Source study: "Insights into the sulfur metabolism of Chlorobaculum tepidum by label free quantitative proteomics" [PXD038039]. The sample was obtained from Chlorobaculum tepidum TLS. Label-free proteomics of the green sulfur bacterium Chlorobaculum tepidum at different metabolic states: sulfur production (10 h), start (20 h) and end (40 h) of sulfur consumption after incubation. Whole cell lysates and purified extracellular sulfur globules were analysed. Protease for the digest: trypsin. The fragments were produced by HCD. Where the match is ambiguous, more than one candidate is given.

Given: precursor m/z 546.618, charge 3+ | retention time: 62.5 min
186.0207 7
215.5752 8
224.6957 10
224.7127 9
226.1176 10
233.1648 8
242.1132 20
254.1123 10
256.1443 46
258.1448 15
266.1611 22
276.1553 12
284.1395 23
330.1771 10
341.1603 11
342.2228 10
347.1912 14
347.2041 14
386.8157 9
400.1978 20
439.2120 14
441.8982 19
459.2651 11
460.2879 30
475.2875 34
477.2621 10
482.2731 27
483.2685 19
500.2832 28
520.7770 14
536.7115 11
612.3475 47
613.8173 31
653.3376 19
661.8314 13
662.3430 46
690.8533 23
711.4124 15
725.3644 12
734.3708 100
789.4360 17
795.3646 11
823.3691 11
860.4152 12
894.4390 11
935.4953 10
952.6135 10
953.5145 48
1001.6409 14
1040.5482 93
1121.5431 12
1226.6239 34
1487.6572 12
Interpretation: AVSGPWSGNAVHKAEK
Reliability: 0.99
Modifications: none
Monoisotopic mass: 1636.8322 Da
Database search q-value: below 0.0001
Protein: P840 reaction center 17 kDa protein (pscD, Q8KEP5)
Residues: 18-33
Precursor neutral mass: 1636.832 Da
Stretches of unproven order: A1-V2, G8-A10, E15-K16
Peak annotations:
242.1132 int. SGP
256.1443 int. PW-28
258.1448 b3
266.1611 int. HK
276.1553 y2
284.1395 int. PW
341.1603 int. GPW
347.1912 y3
347.2041 y6-18^2
475.2875 y4
477.2621 y9^2
520.7770 y10^2
612.3475 y5
613.8173 y11^2
653.3376 y12-18^2
662.3430 y12^2
690.8533 y13^2
711.4124 y6
725.3644 y14-18^2
734.3708 y14^2
953.5145 y9
1040.5482 y10
1226.6239 y11